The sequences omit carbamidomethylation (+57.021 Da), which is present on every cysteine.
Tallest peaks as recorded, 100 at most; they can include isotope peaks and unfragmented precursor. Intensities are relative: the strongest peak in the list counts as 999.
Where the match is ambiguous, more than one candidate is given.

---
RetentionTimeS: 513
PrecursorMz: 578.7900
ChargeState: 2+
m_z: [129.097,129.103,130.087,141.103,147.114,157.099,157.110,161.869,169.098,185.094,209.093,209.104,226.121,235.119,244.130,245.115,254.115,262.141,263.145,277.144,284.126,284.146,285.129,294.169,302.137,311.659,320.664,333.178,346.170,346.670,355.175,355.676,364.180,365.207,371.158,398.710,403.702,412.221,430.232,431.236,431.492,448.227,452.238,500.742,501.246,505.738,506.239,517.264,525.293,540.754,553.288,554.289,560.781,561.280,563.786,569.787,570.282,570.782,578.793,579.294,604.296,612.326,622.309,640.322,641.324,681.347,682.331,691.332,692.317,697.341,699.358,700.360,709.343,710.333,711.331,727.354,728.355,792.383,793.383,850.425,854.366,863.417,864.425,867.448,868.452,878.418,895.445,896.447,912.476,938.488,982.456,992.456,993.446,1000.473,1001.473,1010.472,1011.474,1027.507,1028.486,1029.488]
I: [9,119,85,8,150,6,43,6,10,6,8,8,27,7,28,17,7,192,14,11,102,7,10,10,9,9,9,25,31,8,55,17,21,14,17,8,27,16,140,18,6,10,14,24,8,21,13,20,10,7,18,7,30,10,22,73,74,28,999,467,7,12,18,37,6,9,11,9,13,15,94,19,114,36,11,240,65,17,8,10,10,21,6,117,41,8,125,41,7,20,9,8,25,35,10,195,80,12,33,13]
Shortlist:
1. RHASTSSPADK, 99%
Mods: none; Precursor error: +1.9 ppm; Share of listed intensity explained: 91%; Bonds covered: 10 of 10; Cleavage: one end was not made by the enzyme; Order not shown by the fragments: none
Matched peaks: y1+ (147.114) | y2+ (262.141) | y3+ (333.178) | y4+ (430.232) | y5+ (517.264) | y6+ (604.296) | y8+ (792.383) | y9+ (863.417) | y10+ (1000.473) | y10++ (500.742) | b2+ (294.169) | b3+ (365.207) | b4+ (452.238) | b5+ (553.288) | b5++ (277.144) | b6+ (640.322) | b6++ (320.664) | b7+ (727.354) | b7++ (364.180) | b9+ (895.445) | b9++ (448.227) | b10+ (1010.472) | b10++ (505.738) | y1-H2O+ (129.103) | y1-NH3+ (130.087) | y2-H2O+ (244.130) | y2-NH3+ (245.115) | y4-H2O+ (412.221) | y10-H2O+ (982.456) | b6-H2O+ (622.309) | b6-H2O++ (311.659) | b7-H2O+ (709.343) | b7-NH3+ (710.333) | b7-H2O++ (355.175) | b8-H2O++ (403.702) | b9-NH3+ (878.418) | b10-H2O+ (992.456) | b10-NH3+ (993.446) | a5+ (525.293) | a6+ (612.326) | a7+ (699.358) | a9+ (867.448) | prec-H2O++ (569.787) | prec-NH3++ (570.282) | prec++ (578.793) | int(PA-CO) (141.103) | int(SP-CO) (157.099) | int(PA) (169.098) | int(SP) (185.094) | int(HA) (209.104) | int(PAD) (284.126) | int(SPAD) (371.158) | y2+ 13C (263.145) | int(PAD) 13C (285.129) | b7-H2O++ 13C (355.676) | y4+ 13C (431.236) | y10++ 13C (501.246) | b10++ 13C (506.239) | b5+ 13C (554.289) | prec-NH3++ 13C (570.782) | prec++ 13C (579.294) | b6+ 13C (641.324) | a7+ 13C (700.360) | b7-NH3+ 13C (711.331) | b7+ 13C (728.355) | y8+ 13C (793.383) | y9+ 13C (864.425) | a9+ 13C (868.452) | b9+ 13C (896.447) | y10+ 13C (1001.473) | b10+ 13C (1011.474)

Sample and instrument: Cleavage enzyme: trypsin. Spectra were recorded on Orbitrap Exploris 480 using HCD fragmentation.